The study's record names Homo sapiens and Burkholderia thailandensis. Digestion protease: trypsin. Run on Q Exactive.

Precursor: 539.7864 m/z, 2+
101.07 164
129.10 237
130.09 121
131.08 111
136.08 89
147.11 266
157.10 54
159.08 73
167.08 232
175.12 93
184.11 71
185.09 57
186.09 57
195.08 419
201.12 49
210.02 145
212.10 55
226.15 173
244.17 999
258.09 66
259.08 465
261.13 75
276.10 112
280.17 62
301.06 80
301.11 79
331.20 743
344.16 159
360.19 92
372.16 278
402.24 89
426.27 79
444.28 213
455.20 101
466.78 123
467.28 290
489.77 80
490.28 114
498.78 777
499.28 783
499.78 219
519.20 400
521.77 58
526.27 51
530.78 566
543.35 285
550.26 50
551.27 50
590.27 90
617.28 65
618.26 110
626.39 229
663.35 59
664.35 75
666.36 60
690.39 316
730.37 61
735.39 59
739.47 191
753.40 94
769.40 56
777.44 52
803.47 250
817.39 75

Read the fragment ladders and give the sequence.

Precursor: m/z 539.7864; charge: 2+; neutral mass: 1077.558 Da.

y series, C-terminal residue first, counted from water plus a proton (19.018):
y1 147.11: +128.09 = K
y2 244.17: +97.06 = P
y3 331.20: +87.03 = S
y4 444.28: +113.08 = L/I
y5 543.35: +99.07 = V
y6 690.39: +147.04 = M(+15.99)
y7 803.47: +113.08 = L/I
From the end of the y ladder to the whole peptide (MH+): 275.10 = a mass that would fit M(+15.99) + Q

Partial sequence: {275.10}LM[Oxidation]VLSPK. Each L may be isoleucine.

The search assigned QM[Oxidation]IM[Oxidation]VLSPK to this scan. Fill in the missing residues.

The gap of 275.10 is QM[Oxidation], calculated 275.094.
Peptide mass: 1077.556 Da (calculated).

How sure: 0.99
Peaks accounted for:
  147.11 y1
  244.17 y2
  331.20 y3
  444.28 y4
  543.35 y5
  690.39 y6
  803.47 y7
  402.24 y7²⁺
  276.10 b2
  129.10 y1-H2O
  130.09 y1-NH3
  226.15 y2-H2O
  426.27 y4-H2O
  626.39 y6-CH4SO
  739.47 y7-CH4SO
  212.10 b2-CH4SO
  258.09 b2-H2O
  259.08 b2-NH3
  372.16 b3-NH3
  519.20 b4-NH3
  617.28 b5-H2O
  618.26 b5-NH3
  730.37 b6-H2O
  817.39 b7-H2O
  101.07 a1
  530.78 precursor-H2O²⁺
  157.10 internal SP-CO
  167.08 internal SP-H2O
  185.09 internal SP
  201.12 internal LS
  261.13 internal M[Oxidation]I
  360.19 internal IM[Oxidation]V